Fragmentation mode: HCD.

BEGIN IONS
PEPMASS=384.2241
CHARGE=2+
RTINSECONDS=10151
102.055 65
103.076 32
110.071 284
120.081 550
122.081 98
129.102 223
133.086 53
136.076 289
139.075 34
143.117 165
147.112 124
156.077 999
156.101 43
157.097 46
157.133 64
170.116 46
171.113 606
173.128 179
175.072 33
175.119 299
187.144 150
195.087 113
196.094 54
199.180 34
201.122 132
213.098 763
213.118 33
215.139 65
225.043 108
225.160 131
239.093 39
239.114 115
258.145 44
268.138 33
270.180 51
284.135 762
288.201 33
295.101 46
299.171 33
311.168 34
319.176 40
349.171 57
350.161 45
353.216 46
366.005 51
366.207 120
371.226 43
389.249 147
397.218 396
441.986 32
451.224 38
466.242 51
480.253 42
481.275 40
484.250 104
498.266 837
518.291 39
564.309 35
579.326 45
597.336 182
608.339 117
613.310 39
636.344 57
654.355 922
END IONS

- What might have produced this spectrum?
  #1 IGVTLAGH [high, 99%]

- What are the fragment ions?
  156.077 -> y1 | 213.098 -> y2 | 284.135 -> y3 | 397.218 -> y4 | 498.266 -> y5 | 597.336 -> y6 | 299.171 -> y6(2+) | 654.355 -> y7 | 171.113 -> b2 | 270.180 -> b3 | 371.226 -> b4 | 195.087 -> y2-H2O | 480.253 -> y5-H2O | 579.326 -> y6-H2O | 636.344 -> y7-H2O | 353.216 -> b4-H2O | 143.117 -> a2 | 129.102 -> internal GV-CO | 157.097 -> internal GV | 173.128 -> internal VT-CO | 187.144 -> internal TL-CO | 201.122 -> internal VT | 215.139 -> internal TL | 258.145 -> internal GVT | 110.071 -> imm. H

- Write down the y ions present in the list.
  y1, y2, y3, y4, y5, y6 and y7.

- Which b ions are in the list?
  b2, b3 and b4.

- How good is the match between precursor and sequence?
  Since the calculated m/z is 384.2241, the error works out to -0.1 ppm.